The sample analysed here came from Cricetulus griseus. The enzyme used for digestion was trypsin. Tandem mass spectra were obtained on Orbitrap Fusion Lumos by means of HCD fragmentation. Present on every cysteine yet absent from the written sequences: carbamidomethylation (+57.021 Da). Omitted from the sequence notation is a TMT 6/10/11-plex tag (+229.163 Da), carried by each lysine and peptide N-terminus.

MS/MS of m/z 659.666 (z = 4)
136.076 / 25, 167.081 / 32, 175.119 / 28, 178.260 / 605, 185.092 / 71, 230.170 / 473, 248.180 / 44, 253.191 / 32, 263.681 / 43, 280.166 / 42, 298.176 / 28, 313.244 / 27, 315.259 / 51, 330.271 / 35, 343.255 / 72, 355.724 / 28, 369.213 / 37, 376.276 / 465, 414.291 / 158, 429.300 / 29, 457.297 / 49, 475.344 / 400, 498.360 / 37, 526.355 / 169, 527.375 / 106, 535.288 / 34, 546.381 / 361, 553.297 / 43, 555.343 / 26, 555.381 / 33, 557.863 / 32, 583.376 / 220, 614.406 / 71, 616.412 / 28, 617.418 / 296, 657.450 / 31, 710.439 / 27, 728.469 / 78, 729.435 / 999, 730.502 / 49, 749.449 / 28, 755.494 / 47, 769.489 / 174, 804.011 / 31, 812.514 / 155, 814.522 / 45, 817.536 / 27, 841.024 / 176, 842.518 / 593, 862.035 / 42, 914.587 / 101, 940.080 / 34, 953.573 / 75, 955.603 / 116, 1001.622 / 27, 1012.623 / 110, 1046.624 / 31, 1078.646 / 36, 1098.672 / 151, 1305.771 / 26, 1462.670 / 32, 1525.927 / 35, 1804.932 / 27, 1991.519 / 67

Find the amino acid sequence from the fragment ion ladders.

Precursor m/z 659.666 at 4+ works out to 2634.635 Da neutral mass.

y ladder from the C-terminus, baseline water + proton = 19.018:
y1 376.276: +357.258 = K(+229.16)
y2 475.344: +99.068 = V
y3 546.381: +71.037 = A
y4 617.418: +71.037 = A
y5 730.502: +113.084 = L/I
y6 817.536: +87.034 = S
y7 914.587: +97.051 = P
y8 1001.622: +87.035 = S
y9 1098.672: +97.050 = P
Last y -> MH+ (whole peptide): 1536.97 = residues not identified by this step

The b ladder begins at 1.007 (a proton) and is read from the N-terminus:
b1 343.255: +342.248 = L/I with the terminal +229.16
b2 414.291: +71.036 = A
b3 527.375: +113.084 = L/I
b4 614.406: +87.031 = S
b5 729.435: +115.029 = D
b6 842.518: +113.083 = L/I
b7 955.603: +113.085 = L/I
b8 1012.623: +57.020 = G

Between the cleavages of b 1012.623 and y 1098.672, by the precursor mass: 525.35 = residues not identified by this step

The steps fix LALSDLLG[525.35 Da]PSPSLAAVK, where a mass stands for residues that they leave open. Mass does not tell L from I, so L stands for either.

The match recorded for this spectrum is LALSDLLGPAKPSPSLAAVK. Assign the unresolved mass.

PAK[TMT6plex] accounts for the 525.35 gap (calc. 525.348).
Calculated mass 2634.629 Da; observed 2634.635 Da.

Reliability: high
Fragment matches:
- y1, 376.28
- y2, 475.34
- y3, 546.38
- y4, 617.42
- y5, 730.50
- y6, 817.54
- y7, 914.59
- y8, 1001.62
- y9, 1098.67
- y10 2+, 728.47
- y12 2+, 812.51
- y13 2+, 841.02
- b1, 343.26
- b2, 414.29
- b3, 527.38
- b4, 614.41
- b5, 729.44
- b6, 842.52
- b7, 955.60
- b8, 1012.62
- b11 2+, 769.49
- b15 2+, 953.57
- y17-NH3 2+, 1046.62
- a1, 315.26
- a6, 814.52
- int. PS-H2O, 167.08
- int. PS, 185.09
- int. PSL-H2O, 280.17
- int. PSL, 298.18
- int. PSLA, 369.21
- int. AK, 429.30
- int. PAK, 526.36
- int. PSPSLA, 553.30
- int. GPAK, 583.38
- int. PAKPS, 710.44
- whole tag, 230.17